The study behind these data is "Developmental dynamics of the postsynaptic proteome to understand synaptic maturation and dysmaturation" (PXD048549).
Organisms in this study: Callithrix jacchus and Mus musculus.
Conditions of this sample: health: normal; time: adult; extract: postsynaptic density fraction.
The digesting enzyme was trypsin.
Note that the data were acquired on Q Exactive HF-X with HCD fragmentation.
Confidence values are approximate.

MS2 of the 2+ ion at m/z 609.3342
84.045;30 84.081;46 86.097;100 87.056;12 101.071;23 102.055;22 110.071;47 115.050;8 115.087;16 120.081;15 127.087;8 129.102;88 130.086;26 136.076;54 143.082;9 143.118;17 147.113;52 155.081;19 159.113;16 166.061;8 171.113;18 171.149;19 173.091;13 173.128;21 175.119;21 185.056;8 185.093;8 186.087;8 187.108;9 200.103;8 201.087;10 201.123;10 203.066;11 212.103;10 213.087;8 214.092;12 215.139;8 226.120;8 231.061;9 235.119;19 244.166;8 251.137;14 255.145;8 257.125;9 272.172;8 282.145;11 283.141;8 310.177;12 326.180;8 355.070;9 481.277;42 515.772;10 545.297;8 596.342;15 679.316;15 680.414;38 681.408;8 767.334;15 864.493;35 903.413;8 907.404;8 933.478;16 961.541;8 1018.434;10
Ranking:
- AAGGPPSPPPLTR (prob. 99%)
Modified residues: none; Molecular formula: C54H88N16O16; Monoisotopic mass: 1216.6564 Da; Error: -2.1 ppm; Backbone bonds with an ion: 6 of 12; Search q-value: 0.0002; Protein: TBC1 domain family member 10B (TBC1D10B, F6ZY49); Residues: 668-680; Taxon: Callithrix jacchus; Order not fixed by the main ion series: P6-S7, P8-T12
Fragment assignments:
84.045;30[unassigned] 84.081;46[unassigned] 86.097;100[imm(L/I)] 87.056;12[unassigned] 101.071;23[unassigned] 102.055;22[unassigned] 110.071;47[unassigned] 115.050;8[unassigned] 115.087;16[a2] 120.081;15[unassigned] 127.087;8[unassigned] 129.102;88[unassigned] 130.086;26[unassigned] 136.076;54[unassigned] 143.082;9[b2] 143.118;17[unassigned] 147.113;52[unassigned] 155.081;19[unassigned] 159.113;16[unassigned] 166.061;8[unassigned] 171.113;18[unassigned] 171.149;19[unassigned] 173.091;13[unassigned] 173.128;21[unassigned] 175.119;21[y1] 185.056;8[unassigned] 185.093;8[unassigned] 186.087;8[internal AGG] 187.108;9[unassigned] 200.103;8[b3] 201.087;10[unassigned] 201.123;10[unassigned] 203.066;11[unassigned] 212.103;10[internal GGP] 213.087;8[unassigned] 214.092;12[unassigned] 215.139;8[unassigned] 226.120;8[unassigned] 231.061;9[unassigned] 235.119;19[unassigned] 244.166;8[unassigned] 251.137;14[unassigned] 255.145;8[unassigned] 257.125;9[b4] 272.172;8[unassigned] 282.145;11[internal PPS] 283.141;8[internal AGGP] 310.177;12[unassigned] 326.180;8[unassigned] 355.070;9[unassigned] 481.277;42[y9^2+] 515.772;10[unassigned] 545.297;8[unassigned] 596.342;15[unassigned] 679.316;15[unassigned] 680.414;38[y6] 681.408;8[unassigned] 767.334;15[unassigned] 864.493;35[y8] 903.413;8[unassigned] 907.404;8[unassigned] 933.478;16[unassigned] 961.541;8[y9] 1018.434;10[unassigned]